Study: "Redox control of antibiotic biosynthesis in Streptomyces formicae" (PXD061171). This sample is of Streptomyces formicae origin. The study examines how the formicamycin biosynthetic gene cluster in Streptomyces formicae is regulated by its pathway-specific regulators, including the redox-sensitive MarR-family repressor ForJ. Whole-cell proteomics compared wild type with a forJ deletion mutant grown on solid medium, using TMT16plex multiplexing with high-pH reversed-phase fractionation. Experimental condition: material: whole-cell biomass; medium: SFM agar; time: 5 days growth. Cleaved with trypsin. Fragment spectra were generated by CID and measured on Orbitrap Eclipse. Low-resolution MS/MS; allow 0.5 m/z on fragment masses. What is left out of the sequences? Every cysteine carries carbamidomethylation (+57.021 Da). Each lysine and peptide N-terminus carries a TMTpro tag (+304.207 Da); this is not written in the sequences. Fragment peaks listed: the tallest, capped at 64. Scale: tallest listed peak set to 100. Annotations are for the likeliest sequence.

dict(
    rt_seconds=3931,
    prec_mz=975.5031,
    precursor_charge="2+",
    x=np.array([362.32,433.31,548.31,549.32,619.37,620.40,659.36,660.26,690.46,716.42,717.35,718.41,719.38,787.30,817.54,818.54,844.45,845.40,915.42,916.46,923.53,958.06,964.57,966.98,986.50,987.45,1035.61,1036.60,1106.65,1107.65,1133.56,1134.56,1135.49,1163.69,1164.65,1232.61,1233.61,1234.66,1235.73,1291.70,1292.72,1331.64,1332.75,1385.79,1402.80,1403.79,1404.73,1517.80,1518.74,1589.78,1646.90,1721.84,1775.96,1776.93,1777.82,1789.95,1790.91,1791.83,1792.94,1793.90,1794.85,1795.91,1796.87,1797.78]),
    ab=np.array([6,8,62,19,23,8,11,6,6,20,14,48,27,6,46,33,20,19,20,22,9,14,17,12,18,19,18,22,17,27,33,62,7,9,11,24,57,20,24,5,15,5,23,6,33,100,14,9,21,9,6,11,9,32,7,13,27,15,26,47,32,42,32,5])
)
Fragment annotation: 548.31 b3; 718.41 b5; 817.54 b6; 1402.80 y16; 1133.56 y13; 719.38 b5 isotope; 1232.61 y14; 619.37 b4; 844.45 y10; 915.42 y11; 716.42 y8; 549.32 b3 isotope; 986.50 y12; 1035.61 b8; 964.57 b7; 1106.65 b9; 659.36 y7; 1163.69 b10; 1589.78 b16; 1775.96 b18; 1517.80 y17; 620.40 b4 isotope; 433.31 b2; 690.46 a5; 787.30 y9; 1385.79 y16-NH3; 362.32 b1; 660.26 y7 isotope; 1331.64 y15; 1291.70 b12
Top candidate: GADAVVFAAGAGPGSGADR, 0.99
Mods: only the fixed ones
Error: -0.6 ppm
Bond coverage: 14 of 18
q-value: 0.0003
From protein: Cytosine deaminase (KY5_4766c, A0A291QE80)
Protein's organism: Streptomyces formicae
Measured neutral mass: 1948.992 Da
Order not shown by the fragments: P13-G16, A17-D18